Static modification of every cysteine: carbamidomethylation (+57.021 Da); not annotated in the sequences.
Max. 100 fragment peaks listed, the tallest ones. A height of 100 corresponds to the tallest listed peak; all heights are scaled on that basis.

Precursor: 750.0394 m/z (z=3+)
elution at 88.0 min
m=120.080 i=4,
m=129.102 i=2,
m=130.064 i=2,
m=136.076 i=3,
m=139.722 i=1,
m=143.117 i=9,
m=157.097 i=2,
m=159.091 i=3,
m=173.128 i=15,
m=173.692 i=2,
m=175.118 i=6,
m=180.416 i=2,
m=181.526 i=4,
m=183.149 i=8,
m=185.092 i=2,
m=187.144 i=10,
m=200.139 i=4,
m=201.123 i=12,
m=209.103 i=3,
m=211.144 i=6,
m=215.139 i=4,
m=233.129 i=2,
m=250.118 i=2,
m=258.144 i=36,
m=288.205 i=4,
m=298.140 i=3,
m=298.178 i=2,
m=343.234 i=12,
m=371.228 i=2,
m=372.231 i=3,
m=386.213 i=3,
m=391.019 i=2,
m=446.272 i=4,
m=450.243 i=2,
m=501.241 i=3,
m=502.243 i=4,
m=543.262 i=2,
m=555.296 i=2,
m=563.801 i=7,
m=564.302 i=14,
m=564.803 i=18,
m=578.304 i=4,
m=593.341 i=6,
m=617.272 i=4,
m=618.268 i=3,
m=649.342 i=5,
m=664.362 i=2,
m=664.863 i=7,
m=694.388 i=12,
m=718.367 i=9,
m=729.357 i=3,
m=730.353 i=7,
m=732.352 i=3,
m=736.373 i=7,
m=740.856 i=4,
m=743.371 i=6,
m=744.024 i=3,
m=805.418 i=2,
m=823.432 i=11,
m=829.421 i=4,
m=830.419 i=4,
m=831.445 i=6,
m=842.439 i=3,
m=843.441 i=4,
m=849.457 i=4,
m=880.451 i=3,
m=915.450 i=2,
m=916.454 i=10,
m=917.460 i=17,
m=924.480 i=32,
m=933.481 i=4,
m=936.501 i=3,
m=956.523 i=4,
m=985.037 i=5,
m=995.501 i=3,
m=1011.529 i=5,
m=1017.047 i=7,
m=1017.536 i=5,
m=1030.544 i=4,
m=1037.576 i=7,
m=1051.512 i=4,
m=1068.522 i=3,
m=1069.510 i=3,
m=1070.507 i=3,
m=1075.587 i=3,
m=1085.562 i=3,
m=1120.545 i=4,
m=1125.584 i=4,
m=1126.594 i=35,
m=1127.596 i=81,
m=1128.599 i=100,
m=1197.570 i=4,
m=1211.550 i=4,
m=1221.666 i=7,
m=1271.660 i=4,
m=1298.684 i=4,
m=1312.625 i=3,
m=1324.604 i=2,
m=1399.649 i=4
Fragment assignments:
ion	m/z
imm(F)	120.08
y1	175.12
b2	209.10
y2	288.21
y4	446.27
b5	450.24
b6	578.30
y5	593.34
b7	649.34
y6	694.39
b8-H2O	718.37
b8	736.37
y7-H2O	805.42
y7	823.43
b9-H2O	831.45
b9	849.46
y8	924.48
b10	936.50
y9	1037.58
b11	1051.51
b12	1211.55
y11	1312.63
y12	1399.65
Peptide: AHGLAQASISDCITETFSAIR
Probability correct: 0.99
Modified residues: only the fixed ones
Formula: C95H154N28O33S
Calculated monoisotopic mass: 2247.0954 Da
Precursor error: +0.4 ppm
Matched intensity: 20%
Bonds covered: 16 of 20
Taxon: Pisum sativum
Order not shown by the fragments: A1-H2, G3-A5, S18-A19

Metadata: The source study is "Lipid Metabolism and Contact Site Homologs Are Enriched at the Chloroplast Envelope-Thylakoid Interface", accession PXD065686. The sample was taken from Lathyrus oleraceus. Proteins were digested with trypsin. Instrument used: Orbitrap Eclipse.